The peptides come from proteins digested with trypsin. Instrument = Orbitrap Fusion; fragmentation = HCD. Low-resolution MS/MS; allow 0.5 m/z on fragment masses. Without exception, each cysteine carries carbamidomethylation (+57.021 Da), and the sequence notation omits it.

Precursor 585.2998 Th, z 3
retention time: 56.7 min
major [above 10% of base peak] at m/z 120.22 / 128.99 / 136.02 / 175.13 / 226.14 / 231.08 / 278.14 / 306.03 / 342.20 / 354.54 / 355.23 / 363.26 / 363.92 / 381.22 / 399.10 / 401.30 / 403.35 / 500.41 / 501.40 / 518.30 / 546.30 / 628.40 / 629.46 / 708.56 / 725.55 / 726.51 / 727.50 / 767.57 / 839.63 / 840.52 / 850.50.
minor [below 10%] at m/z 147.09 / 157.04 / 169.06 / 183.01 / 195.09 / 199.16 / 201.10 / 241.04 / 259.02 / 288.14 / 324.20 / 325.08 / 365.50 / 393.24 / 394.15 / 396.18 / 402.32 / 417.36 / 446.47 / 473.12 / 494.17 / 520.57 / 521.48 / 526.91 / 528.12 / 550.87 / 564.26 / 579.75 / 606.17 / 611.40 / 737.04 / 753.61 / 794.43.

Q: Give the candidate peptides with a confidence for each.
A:
#1 EETGFSTYNPQVIIR, probability 99%

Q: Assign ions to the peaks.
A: 120.22 -> Imm-F; 136.02 -> Imm-Y; 175.13 -> y1; 201.10 -> y3++; 231.08 -> a2; 288.14 -> y2; 342.20 -> b3-H2O; 363.26 -> y6++; 401.30 -> y3; 402.32 -> y3 isotope; 417.36 -> b4; 500.41 -> y4; 501.40 -> y4 isotope; 546.30 -> b5-H2O; 564.26 -> b5; 611.40 -> y5-NH3; 628.40 -> y5; 629.46 -> y5 isotope; 725.55 -> y6; 726.51 -> y6 isotope; 839.63 -> y7; 840.52 -> y7 isotope